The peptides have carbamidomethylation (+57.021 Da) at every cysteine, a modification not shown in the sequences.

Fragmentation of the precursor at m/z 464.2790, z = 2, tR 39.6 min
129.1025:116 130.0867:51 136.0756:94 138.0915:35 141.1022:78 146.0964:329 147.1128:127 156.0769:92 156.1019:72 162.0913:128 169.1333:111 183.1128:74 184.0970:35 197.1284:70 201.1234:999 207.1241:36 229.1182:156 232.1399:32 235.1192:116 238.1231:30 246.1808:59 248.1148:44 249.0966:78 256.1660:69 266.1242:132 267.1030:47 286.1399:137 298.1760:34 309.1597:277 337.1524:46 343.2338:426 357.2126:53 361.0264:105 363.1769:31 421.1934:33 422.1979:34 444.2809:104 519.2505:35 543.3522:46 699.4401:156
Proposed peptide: DLGVVTPVK
Reliability: 0.99
Other possibilities: none
PTMs: none; Precursor error: -0.3 ppm; Intensity explained: 57%; Bonds covered: 7 of 8; Protein's organism: Planoprotostelium fungivorum; Order not fixed by the main ion series: D1-L2
Identified fragments: 129.1025 (y1-H2O), 130.0867 (y1-NH3), 147.1128 (y1), 169.1333 (internal PV-CO), 197.1284 (internal PV), 201.1234 (a2), 229.1182 (b2), 246.1808 (y2), 256.1660 (internal GVV), 286.1399 (b3), 298.1760 (internal VTP), 343.2338 (y3), 357.2126 (internal GVVT), 444.2809 (y4), 543.3522 (y5), 699.4401 (y7)

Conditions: Organisms in this study: Lodderomyces parapsilosis and Planoprotostelium fungivorum. The peptides result from digestion with trypsin. Run on Q Exactive HF.